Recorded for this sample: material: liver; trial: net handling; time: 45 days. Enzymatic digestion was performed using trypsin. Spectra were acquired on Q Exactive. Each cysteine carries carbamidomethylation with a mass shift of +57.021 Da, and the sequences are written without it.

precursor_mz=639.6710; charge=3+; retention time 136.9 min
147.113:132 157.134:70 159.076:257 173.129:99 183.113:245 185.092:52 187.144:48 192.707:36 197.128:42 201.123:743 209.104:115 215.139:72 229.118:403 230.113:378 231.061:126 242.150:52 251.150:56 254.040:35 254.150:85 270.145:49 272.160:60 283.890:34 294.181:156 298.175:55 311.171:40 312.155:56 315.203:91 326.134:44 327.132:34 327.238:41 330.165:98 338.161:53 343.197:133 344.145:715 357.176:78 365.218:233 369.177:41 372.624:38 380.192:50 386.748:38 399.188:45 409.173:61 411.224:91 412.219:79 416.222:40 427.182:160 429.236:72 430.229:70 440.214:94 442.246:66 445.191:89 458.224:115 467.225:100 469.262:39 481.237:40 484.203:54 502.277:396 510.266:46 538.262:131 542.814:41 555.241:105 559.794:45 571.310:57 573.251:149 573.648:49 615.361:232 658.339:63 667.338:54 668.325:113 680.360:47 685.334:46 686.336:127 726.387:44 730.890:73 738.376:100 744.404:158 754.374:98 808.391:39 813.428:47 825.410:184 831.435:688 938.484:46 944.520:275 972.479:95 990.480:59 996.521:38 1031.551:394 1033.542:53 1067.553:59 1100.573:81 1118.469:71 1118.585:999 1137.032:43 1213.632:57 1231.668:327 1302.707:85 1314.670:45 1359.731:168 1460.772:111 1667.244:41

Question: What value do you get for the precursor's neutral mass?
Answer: By the relation M = (m/z − 1.00728) × 3, M is 1915.991 Da.

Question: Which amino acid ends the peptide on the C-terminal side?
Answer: K (lysine).

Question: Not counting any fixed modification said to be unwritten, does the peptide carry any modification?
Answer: Nope.

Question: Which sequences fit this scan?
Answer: IDDLTGALSSLSELHAFK, probability 0.99

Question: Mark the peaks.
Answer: 1118.585 -> y10, 201.123 -> a2, 344.145 -> b3, 831.435 -> y7, 229.118 -> b2, 502.277 -> y4, 1031.551 -> y9, 230.113 -> internal-TGA, 1231.668 -> y11, 944.520 -> y8, 159.076 -> internal-TG, 183.113 -> y3++, 365.218 -> y3, 615.361 -> y5, 1359.731 -> y13, 744.404 -> y6, 294.181 -> y2, 343.197 -> internal-LTGA, 147.113 -> y1, 686.336 -> b7, 231.061 -> internal-DD, 209.104 -> internal-HA, 668.325 -> b7-H2O, 1460.772 -> y14, 467.225 -> internal-SELH, 330.165 -> internal-DLT, 445.191 -> internal-DDLT, 254.150 -> internal-LTG-H2O, 1302.707 -> y12, 1100.573 -> y10-H2O, 730.890 -> y14++, 215.139 -> internal-LT, 658.339 -> a7, 272.160 -> internal-LTG, 312.155 -> internal-DLT-H2O, 251.150 -> internal-LH, 242.150 -> internal-GAL, 380.192 -> internal-ELH, 187.144 -> internal-LT-CO, 813.428 -> y7-H2O, 680.360 -> y13++, 559.794 -> y10++, 326.134 -> b3-H2O, 726.387 -> y6-H2O, 197.128 -> internal-LT-H2O, 416.222 -> y7++

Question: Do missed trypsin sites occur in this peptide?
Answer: None were missed.

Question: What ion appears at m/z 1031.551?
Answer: The annotation at m/z 1031.551 is y9, which stands for the last 9 residues (SLSELHAFK), charge 1+.

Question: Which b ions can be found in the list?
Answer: b2, b3 and b7.